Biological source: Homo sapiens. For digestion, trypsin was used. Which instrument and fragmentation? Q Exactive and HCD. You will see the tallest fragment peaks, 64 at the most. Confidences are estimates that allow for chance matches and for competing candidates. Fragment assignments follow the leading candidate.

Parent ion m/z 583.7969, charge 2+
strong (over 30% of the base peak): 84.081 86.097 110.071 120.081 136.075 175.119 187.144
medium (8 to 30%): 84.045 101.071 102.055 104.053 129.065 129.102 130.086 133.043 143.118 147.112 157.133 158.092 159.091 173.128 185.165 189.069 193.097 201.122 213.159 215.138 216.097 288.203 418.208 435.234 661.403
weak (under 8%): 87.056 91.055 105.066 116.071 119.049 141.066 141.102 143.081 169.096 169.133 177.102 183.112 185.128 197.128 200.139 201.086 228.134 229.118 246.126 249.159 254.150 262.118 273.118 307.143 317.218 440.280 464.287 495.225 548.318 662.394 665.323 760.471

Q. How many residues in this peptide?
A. 10 amino acid residues.

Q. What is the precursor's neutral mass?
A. A neutral mass of 1165.579 Da follows from (m/z − 1.00728) × 2.

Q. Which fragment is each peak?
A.
147.112 → y1
307.143 → y2
495.225 → y4
665.323 → y6
215.138 → b2
129.102 → y1-H2O
130.086 → y1-NH3
197.128 → b2-H2O
187.144 → a2
84.081 → imm K-NH3
86.097 → imm L/I
133.043 → imm C(cam)
159.091 → imm W

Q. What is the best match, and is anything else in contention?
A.
* TITWGITSC[Carbamidomethyl]K - 99%

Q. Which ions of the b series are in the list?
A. b2.